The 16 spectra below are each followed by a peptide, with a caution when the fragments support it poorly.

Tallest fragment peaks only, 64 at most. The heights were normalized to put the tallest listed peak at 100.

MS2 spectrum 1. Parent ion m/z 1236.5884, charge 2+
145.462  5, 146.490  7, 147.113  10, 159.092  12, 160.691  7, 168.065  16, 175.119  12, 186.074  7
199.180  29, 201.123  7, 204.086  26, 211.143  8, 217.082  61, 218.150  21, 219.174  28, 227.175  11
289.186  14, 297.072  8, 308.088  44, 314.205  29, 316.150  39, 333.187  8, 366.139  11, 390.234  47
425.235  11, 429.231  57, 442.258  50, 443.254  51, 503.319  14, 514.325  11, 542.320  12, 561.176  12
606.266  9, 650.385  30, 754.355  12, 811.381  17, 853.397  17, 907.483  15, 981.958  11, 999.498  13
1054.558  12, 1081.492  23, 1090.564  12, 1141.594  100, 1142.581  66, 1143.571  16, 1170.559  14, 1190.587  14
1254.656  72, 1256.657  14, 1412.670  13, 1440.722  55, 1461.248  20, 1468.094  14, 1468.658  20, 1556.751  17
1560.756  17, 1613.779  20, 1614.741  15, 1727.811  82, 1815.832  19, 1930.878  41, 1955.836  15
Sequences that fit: unidentified
Measured neutral mass: 2471.162 Da

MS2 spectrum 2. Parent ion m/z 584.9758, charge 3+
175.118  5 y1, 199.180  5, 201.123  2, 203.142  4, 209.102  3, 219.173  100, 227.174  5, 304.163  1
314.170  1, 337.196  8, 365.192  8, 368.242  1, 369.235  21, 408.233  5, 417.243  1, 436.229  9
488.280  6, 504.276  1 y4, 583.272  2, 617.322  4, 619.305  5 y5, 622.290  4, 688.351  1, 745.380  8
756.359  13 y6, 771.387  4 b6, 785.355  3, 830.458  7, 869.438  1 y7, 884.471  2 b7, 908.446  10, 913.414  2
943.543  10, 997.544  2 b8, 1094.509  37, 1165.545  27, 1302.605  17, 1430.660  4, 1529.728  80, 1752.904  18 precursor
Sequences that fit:
* K[+14.0157]QELEEILHDLESR (0.20)
* KQE[+14.0157]LEEILHDLESR (0.05)
* KQELE[+14.0157]EILHDLESR (0.05)
* KQELEE[+14.0157]ILHDLESR (0.05)
Measured neutral mass: 1751.906 Da

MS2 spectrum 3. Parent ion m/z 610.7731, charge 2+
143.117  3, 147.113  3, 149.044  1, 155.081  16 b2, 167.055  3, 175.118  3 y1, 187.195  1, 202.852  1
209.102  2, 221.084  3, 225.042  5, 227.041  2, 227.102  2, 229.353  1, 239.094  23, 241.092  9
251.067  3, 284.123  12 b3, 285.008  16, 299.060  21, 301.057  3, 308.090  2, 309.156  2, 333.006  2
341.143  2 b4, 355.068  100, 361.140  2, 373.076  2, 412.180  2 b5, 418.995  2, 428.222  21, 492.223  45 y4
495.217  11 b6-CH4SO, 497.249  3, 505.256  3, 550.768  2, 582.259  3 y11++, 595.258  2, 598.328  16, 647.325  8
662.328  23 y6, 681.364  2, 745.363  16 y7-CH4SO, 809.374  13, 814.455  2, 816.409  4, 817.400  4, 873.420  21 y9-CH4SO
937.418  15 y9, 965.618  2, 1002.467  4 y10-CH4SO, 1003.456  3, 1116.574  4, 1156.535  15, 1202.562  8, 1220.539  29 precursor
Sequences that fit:
* GPEGAM[+15.9949]GLPGM[+31.9898]R (0.85)
Explained intensity: 38%; Cleavages seen: 8 of 11; Measured neutral mass: 1219.532 Da

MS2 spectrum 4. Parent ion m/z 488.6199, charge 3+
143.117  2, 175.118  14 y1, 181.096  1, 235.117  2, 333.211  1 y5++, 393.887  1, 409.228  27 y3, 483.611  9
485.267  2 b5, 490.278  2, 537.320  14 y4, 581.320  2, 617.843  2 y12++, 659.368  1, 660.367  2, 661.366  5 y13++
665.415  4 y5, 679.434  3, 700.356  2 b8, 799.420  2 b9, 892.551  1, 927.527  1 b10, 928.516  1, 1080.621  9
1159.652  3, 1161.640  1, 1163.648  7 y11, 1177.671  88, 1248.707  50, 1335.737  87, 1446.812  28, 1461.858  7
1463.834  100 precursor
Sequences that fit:
* K[+14.0157]SAPSTGGVKKPHR (0.90)
Explained intensity: 38%; Cleavages seen: 9 of 13; Measured neutral mass: 1462.838 Da

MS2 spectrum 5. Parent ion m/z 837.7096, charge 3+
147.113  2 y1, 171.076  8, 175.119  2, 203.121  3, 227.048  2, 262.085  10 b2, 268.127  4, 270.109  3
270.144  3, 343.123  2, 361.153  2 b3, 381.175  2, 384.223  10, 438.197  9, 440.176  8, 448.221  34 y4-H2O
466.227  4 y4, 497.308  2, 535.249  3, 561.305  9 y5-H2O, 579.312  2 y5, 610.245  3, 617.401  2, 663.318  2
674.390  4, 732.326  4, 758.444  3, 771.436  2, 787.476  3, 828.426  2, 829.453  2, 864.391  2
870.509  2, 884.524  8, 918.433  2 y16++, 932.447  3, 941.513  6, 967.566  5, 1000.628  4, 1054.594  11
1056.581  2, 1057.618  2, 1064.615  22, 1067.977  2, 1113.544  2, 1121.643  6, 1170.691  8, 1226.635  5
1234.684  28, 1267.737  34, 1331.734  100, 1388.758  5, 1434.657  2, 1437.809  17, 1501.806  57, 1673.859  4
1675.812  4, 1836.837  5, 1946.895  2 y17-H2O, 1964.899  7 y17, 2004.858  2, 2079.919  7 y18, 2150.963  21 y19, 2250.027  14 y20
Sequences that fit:
* TC[+57.0215]VADESAENC[+57.0215]DK[+14.0157]SLHTLFGDK (0.20)
* TC[+57.0215]VADESAE[+14.0157]NC[+57.0215]DKSLHTLFGDK (0.05)
* TC[+57.0215]VADESAENC[+57.0215]D[+14.0157]KSLHTLFGDK (0.05)
Measured neutral mass: 2510.107 Da

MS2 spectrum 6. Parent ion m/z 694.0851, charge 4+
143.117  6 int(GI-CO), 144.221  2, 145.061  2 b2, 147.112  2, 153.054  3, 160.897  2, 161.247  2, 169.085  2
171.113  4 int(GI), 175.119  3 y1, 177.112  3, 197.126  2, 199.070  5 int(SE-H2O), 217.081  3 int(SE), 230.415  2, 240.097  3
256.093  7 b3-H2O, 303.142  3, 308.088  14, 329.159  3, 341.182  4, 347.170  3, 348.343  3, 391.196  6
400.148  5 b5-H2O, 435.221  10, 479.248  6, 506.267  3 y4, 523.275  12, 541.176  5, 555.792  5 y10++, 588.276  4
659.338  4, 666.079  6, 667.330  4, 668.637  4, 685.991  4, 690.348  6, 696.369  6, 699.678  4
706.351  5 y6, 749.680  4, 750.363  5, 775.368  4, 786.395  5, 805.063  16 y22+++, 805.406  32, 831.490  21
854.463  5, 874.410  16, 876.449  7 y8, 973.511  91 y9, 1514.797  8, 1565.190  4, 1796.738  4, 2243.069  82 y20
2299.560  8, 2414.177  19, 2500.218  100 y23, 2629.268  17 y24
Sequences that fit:
* GSESGIFTNTK[+14.0157]ESSSHHPGIAEFPSR (0.25)
* GSESGIFTNTKE[+14.0157]SSSHHPGIAEFPSR (0.05)
Measured neutral mass: 2772.311 Da

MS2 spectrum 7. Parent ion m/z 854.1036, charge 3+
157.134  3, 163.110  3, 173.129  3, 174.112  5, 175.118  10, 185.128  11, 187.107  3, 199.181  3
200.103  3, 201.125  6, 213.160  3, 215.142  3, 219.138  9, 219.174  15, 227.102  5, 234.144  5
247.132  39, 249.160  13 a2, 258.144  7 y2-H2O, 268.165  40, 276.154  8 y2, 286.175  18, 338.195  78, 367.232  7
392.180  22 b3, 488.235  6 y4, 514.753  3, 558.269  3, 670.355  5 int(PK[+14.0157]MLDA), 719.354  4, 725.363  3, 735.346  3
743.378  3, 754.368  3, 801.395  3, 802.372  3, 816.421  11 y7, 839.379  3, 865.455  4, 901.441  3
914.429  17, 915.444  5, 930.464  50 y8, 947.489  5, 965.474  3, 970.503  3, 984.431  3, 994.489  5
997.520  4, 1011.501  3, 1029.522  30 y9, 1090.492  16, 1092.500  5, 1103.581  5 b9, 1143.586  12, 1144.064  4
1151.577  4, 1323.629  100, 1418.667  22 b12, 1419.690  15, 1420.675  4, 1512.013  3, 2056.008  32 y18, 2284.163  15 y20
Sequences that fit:
* YLDIPK[+14.0157]MLDAEDIVNTARPDEK (0.25)
* YLDIPKMLD[+14.0157]AEDIVNTARPDEK (0.05)
Measured neutral mass: 2559.289 Da

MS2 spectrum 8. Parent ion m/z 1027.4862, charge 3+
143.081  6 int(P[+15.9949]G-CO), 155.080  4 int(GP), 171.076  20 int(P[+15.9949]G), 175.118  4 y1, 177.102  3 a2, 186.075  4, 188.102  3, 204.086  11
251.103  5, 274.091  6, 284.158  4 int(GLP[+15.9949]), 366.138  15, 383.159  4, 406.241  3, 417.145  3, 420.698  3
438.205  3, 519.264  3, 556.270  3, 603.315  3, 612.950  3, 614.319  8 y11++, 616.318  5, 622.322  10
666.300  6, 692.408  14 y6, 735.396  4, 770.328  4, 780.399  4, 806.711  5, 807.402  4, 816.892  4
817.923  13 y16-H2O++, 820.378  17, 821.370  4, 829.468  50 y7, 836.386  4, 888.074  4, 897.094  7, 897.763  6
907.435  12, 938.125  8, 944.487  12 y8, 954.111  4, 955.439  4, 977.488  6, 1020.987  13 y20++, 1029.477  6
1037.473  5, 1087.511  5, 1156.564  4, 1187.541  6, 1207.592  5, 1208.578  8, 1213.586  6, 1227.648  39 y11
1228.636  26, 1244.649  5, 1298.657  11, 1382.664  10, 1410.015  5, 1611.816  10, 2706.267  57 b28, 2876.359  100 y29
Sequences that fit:
* GFP[+15.9949]GP[+15.9949]P[+15.9949]GPDGLP[+15.9949]GSMGPP[+15.9949]GTPSVDHGFLVTR (0.10)
* GFP[+15.9949]GP[+15.9949]P[+15.9949]GPDGLPGSMGP[+15.9949]P[+15.9949]GTPSVDHGFLVTR (0.10)
* GFP[+15.9949]GPP[+15.9949]GP[+15.9949]DGLPGSMGP[+15.9949]P[+15.9949]GTPSVDHGFLVTR (0.10)
Measured neutral mass: 3079.437 Da

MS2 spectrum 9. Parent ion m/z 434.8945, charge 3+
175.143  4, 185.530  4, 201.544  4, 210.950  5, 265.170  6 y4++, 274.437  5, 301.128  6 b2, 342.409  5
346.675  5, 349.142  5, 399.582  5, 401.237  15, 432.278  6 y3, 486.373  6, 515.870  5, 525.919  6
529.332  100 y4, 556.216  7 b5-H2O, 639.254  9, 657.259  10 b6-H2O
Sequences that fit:
* HYEGSTVPE[+14.0157]K[+14.0157]K (0.25)
* HYEGSTVPEK[+14.0157]K[+14.0157] (0.10)
Measured neutral mass: 1301.662 Da

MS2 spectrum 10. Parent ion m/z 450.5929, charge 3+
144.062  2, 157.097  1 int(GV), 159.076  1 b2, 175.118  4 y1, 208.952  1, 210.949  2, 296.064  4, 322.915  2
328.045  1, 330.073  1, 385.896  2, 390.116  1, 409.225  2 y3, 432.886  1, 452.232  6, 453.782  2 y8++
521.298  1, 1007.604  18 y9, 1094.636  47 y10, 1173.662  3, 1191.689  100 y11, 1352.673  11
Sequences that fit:
* SAPSTGGVK[+14.0157]K[+14.0157]PHR (0.85)
Explained intensity: 83%; Cleavages seen: 6 of 12; Measured neutral mass: 1348.757 Da

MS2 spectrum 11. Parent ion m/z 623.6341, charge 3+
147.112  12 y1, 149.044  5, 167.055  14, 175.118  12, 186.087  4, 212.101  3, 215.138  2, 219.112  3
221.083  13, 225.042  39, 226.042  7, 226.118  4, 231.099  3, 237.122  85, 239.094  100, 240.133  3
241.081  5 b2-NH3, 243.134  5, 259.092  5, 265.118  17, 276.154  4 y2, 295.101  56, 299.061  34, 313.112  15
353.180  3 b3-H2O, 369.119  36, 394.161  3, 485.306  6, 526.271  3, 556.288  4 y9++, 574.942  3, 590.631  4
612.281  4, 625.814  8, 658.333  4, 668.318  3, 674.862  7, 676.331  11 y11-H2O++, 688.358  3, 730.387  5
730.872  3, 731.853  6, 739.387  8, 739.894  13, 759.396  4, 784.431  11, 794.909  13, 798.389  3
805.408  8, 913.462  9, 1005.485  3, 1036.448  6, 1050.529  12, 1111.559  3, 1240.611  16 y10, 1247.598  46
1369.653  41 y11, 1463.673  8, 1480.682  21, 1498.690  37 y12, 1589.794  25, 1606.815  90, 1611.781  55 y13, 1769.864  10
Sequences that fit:
* EQLEEEEEAK[+14.0157]HNLEK (0.55)
* EQLEEEE[+14.0157]EAKHNLEK (0.15)
* EQLEEEEE[+14.0157]AKHNLEK (0.15)
Measured neutral mass: 1867.880 Da

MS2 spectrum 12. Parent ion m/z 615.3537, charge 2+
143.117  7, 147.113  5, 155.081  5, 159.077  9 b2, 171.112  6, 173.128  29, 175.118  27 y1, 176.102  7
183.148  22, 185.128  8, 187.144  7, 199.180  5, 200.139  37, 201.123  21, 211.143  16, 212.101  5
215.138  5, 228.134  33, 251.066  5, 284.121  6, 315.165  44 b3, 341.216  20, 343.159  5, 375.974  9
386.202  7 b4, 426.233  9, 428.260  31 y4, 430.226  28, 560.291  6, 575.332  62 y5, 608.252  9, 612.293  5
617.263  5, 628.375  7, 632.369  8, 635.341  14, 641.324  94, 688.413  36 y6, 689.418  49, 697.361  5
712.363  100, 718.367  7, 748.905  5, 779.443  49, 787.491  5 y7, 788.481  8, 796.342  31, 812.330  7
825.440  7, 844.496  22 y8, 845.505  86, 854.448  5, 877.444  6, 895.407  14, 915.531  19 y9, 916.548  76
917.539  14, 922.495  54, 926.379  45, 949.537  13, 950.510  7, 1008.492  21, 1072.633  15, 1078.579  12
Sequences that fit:
* SAK[+27.9949]AGVIFPVGR (0.90)
Explained intensity: 19%; Cleavages seen: 8 of 11; Measured neutral mass: 1228.693 Da

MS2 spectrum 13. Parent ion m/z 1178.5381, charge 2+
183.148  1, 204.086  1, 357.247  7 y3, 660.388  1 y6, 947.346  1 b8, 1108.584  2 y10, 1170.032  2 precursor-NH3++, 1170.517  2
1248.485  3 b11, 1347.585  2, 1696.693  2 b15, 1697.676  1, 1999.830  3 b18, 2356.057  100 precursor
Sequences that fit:
* M[+15.9949]QEAMT[-18.0106]QEVSDVFSDTTTPIK (0.10)
* M[+15.9949]QEAMTQE[-18.0106]VSDVFSDTTTPIK (0.10)
* M[+15.9949]QE[-18.0106]AMTQEVSDVFSDTTTPIK (0.10)
* MQE[-18.0106]AM[+15.9949]TQEVSDVFSDTTTPIK (0.05)
Measured neutral mass: 2355.062 Da

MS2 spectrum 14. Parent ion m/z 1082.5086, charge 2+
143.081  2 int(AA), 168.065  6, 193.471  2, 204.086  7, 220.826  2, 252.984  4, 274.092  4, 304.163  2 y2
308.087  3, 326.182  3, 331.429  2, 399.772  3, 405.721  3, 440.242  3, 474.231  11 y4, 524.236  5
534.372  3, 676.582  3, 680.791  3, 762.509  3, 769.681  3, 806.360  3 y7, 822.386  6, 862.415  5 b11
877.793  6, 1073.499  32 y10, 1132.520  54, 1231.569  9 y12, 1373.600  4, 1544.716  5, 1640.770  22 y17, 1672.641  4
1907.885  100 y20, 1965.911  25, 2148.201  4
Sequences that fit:
* GAAGPP[+15.9949]GPP[+15.9949]GAAGTPGLQGM[+15.9949]P[+15.9949]GER (0.20)
* GAAGPP[+15.9949]GPP[+15.9949]GAAGTP[+15.9949]GLQGMP[+15.9949]GER (0.15)
Measured neutral mass: 2163.003 Da

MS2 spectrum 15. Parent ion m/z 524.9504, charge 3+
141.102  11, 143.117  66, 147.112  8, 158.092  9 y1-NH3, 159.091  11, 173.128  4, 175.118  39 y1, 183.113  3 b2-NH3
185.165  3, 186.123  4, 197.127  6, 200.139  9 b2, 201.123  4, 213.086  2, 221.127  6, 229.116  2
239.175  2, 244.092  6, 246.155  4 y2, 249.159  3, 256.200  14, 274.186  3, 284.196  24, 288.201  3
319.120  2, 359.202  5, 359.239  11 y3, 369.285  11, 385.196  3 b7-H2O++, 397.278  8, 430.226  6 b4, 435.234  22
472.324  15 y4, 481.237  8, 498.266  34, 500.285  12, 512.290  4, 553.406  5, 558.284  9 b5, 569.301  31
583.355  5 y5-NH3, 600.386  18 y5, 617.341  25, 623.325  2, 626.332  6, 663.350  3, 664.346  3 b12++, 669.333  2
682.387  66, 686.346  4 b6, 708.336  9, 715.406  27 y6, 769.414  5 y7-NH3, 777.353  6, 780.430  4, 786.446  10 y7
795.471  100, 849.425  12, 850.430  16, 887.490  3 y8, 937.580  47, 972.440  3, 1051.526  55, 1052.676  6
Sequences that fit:
* GK[+14.0157]TEQQTADQLLAR (0.85)
Explained intensity: 21%; Cleavages seen: 11 of 13; Measured neutral mass: 1571.829 Da

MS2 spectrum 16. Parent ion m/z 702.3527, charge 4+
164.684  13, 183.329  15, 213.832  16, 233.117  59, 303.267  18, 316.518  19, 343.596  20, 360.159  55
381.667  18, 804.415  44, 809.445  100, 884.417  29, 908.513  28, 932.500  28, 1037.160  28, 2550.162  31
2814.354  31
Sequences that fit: no confident match
Measured neutral mass: 2805.382 Da

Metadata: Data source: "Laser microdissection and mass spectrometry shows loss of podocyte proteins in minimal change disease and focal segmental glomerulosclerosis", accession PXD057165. Organism(s): Homo sapiens. FFPE kidney sections on PEN slides, deparaffinized; glomeruli laser-microdissected; proteins extracted by heating at 98°C in Tris/zwittergent, reduced with TCEP, alkylated with iodoacetamide, digested with trypsin/LysC; label-free LC-MS/MS on Q Exactive. Proteolysis was carried out with trypsin. The instrument used was Q Exactive.